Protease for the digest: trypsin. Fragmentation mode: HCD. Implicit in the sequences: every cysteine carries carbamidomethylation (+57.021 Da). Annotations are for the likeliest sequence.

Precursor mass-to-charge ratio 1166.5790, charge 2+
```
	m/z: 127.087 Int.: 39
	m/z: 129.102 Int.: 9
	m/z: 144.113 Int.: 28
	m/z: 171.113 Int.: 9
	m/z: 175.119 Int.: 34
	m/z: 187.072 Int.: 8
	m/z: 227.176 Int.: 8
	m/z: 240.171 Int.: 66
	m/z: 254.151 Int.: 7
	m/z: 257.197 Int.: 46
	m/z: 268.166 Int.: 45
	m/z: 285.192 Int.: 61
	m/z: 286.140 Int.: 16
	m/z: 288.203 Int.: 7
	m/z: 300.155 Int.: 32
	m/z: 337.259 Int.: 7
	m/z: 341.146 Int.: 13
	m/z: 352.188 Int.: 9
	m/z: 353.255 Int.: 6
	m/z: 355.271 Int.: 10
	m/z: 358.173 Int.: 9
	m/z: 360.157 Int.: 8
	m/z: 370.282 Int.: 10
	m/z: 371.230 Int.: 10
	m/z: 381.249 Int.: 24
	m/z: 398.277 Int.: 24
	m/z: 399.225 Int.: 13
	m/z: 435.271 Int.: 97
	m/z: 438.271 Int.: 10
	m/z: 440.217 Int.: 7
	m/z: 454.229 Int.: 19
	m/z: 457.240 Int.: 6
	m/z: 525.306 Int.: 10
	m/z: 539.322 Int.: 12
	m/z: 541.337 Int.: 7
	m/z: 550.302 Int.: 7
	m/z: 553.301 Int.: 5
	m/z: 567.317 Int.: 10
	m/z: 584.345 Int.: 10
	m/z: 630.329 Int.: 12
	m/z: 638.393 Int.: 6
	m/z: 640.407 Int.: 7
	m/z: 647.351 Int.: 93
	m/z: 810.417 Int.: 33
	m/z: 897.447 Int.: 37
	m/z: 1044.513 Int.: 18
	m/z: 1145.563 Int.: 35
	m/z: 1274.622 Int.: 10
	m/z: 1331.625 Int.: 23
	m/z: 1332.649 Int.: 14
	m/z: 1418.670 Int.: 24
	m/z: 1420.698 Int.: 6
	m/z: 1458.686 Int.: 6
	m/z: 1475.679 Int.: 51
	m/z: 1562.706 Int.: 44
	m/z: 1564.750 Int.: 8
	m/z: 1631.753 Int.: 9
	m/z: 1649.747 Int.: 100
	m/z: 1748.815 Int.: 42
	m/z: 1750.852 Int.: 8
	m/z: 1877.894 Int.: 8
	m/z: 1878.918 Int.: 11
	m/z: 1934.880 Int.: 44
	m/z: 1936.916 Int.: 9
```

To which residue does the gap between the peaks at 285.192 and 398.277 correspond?
The residue matching the gap of 113.085 is leucine or isoleucine (L/I), residue mass 113.084.

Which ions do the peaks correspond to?
1649.75 y15, 435.27 y3, 647.35 y5, 285.19 b2, 1475.68 y13, 257.20 a2, 268.17 b2-NH3, 1562.71 y14, 1934.88 y18, 1748.82 y16, 897.45 y7, 1145.56 y9, 175.12 y1, 810.42 y6, 300.16 IGE internal, 144.11 a1, 1418.67 y12, 398.28 b3, 381.25 b3-NH3, 1331.63 y11, 1044.51 y8, 286.14 GEV internal, 399.23 IGEV internal, 630.33 y5-NH3, 370.28 a3, 567.32 b5-NH3, 584.35 b5, 438.27 b4-NH3, 171.11 IG internal, 227.18 LI internal, 360.16 PDF internal, 187.07 GE internal, 550.30 y4, 288.20 y2

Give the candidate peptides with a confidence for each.
(carb)-KLIGEVSSGSGETFSYPDFLR
Estimated confidence: 0.99

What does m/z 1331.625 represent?
The peak at m/z 1331.625 is the ion y11, which here means the last 11 residues (GETFSYPDFLR), charge 1+.